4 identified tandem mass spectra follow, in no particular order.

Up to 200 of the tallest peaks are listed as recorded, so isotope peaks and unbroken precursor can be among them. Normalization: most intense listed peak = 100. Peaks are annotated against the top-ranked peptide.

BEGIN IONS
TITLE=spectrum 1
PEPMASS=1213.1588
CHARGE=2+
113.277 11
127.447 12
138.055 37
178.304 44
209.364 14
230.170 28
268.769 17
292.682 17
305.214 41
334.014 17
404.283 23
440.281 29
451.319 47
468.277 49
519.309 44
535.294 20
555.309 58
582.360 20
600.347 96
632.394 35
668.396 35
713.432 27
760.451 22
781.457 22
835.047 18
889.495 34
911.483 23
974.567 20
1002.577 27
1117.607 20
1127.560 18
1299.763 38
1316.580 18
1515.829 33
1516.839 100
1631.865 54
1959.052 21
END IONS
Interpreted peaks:
451.319 y1 +K[+304.2071]
582.360 y2 +M
781.457 y4 +AQ
404.283 b1 +[+304.2071]-V
519.309 b2 +D
632.394 b3 +L
760.451 b4 +Q
889.495 b5 +E
1002.577 b6 +I
1117.607 b7 +N[+0.9840]
305.214 whole tag
Best hit: [+304.2071]-VDLQEIN[+0.9840]NWVQAQMK[+304.2071] (85%); else anything else (15%)
Chemical formula: C95[13C]14H175N23[15N]4O32S
Intensity explained: 28%
Cleavages seen: 10 of 14
Observed mass: 2424.303 Da
Order taken from the database: N8-Q11, A12-Q13

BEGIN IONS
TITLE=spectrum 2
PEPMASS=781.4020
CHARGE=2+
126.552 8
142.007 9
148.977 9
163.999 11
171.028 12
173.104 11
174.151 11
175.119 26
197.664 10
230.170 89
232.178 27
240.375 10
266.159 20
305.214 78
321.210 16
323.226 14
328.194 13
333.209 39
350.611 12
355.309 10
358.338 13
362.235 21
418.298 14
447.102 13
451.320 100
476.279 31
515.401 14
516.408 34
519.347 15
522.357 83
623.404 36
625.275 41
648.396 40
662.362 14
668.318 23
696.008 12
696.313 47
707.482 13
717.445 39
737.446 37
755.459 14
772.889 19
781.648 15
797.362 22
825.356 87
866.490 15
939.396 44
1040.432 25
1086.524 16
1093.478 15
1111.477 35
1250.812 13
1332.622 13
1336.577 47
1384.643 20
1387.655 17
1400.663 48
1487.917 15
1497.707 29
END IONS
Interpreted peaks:
451.320 y1 +K[+304.2071]
522.357 y2 +A
623.404 y3 +T
737.446 y4 +N
866.490 y5 +E
1086.524 y7 +C[+45.9877]A
362.235 b1 +[+304.2071]-G
476.279 b2 +N
625.275 b3 +C[+45.9877]
696.313 b4 +A
825.356 b5 +E
939.396 b6 +N
1111.477 b8 +TA
1093.478 b8-H2O
668.318 a4
797.362 a5
772.889 precursor-NH3++
305.214 whole tag
Best hit: [+304.2071]-GNC[+45.9877]AENTAK[+304.2071] (90%)
Observed mass: 1560.789 Da

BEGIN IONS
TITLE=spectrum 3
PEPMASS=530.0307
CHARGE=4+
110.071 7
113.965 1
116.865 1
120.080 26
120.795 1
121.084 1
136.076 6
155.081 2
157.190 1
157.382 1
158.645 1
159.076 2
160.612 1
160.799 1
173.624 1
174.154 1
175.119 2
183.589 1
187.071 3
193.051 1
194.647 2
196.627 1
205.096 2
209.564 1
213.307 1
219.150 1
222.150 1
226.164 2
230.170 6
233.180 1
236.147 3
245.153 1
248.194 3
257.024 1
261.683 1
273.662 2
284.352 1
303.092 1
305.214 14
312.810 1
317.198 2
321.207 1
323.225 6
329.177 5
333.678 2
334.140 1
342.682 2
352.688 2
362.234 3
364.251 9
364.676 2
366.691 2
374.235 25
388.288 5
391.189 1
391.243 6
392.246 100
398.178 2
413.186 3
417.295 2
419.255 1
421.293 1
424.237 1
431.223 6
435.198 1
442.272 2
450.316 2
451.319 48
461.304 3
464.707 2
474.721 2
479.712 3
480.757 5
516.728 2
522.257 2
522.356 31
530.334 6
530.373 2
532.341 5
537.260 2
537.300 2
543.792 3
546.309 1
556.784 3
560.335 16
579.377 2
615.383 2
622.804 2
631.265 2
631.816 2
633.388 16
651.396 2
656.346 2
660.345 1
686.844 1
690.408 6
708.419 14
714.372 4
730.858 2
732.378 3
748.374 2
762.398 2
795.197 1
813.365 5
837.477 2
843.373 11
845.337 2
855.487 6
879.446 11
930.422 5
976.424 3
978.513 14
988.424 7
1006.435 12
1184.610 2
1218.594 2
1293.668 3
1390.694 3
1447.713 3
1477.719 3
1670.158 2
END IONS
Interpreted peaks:
451.319 y1 +K[+304.2071]
226.164 y1++
522.356 y2 +A
261.683 y2++
732.378 y4 +GE[+23.9581]
366.691 y4++
879.446 y5 +F
978.513 y6 +V
546.309 y7++ +I
392.246 b1 +[+304.2071]-S
560.335 b3 +PA
762.398 b5 +SD
329.177 y3-H2O++
714.372 y4-H2O
431.223 y5-H2O++
480.757 y6-H2O++
537.300 y7-H2O++
364.251 a1
461.304 a2
532.341 a3
159.076 int. AS
205.096 int. FG
120.080 imm F
136.076 imm Y
305.214 whole tag
121.084 imm F 13C
Best hit: [+304.2071]-SPASDTYIVFGEAK[+304.2071] with an aluminium ion in place of three protons (+23.958 Da); the site is not settled (90%)
Observed mass: 2116.094 Da

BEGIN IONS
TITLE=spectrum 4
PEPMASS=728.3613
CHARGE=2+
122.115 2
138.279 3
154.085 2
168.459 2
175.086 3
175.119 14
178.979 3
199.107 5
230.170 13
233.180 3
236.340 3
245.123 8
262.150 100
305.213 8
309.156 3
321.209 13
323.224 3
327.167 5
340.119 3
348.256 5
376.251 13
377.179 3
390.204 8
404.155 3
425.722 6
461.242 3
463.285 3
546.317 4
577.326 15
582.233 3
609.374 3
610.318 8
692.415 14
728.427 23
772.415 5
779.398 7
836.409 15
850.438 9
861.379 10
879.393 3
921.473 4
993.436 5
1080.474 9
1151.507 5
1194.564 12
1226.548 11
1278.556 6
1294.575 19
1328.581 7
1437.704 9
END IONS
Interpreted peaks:
175.119 y1 +R
262.150 y2 +S
377.179 y3 +D
879.393 y8
993.436 y10 +GG
1080.474 y11 +S
376.251 b1 +[+304.2071]-A
463.285 b2 +S
577.326 b4 +GG
779.398 b5 +W[+15.9949]
850.438 b6 +A
921.473 b7 +A
1194.564 b10 +ASD
245.123 y2-NH3
861.379 y8-H2O
348.256 a1
404.155 int. SGGW[+15.9949]
305.213 whole tag
Best hit: [+304.2071]-ASGGW[+15.9949]AAASDSR (90%)
Chemical formula: C54[13C]7H95N17[15N]2O22
Intensity explained: 52%
Cleavages seen: 9 of 11
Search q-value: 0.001
Observed mass: 1454.708 Da
Order taken from the database: A8-S9

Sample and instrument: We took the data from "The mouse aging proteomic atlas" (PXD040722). Derived from Mus musculus. The proteins underwent trypsin digestion. The mass spectrometer was Orbitrap Fusion Lumos.